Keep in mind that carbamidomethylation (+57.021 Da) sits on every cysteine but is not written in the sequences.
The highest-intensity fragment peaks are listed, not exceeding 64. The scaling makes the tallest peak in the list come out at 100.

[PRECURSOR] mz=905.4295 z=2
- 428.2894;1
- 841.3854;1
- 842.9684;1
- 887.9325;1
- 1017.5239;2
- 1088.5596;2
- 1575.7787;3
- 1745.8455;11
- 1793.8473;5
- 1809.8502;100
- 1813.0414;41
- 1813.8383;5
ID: M(ox)SHIEQVSQAM(ox)FELK, 0.60
Precursor neutral mass: 1808.844 Da
Identified fragments: b7 (841.39); y13 (1575.78); precursor (1809.85)

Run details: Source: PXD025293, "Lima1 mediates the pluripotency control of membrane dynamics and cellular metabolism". The sample was sourced from Mus musculus. Recorded for this sample: treatment: proximity-dependent biotinylation of Lima1 interactors; extract: anti-biotin antibody enrichment of biotinylated peptides. The protease used was trypsin. Data were collected on timsTOF Pro. Fragments with a clear isotope pattern were recalculated as singly charged ions.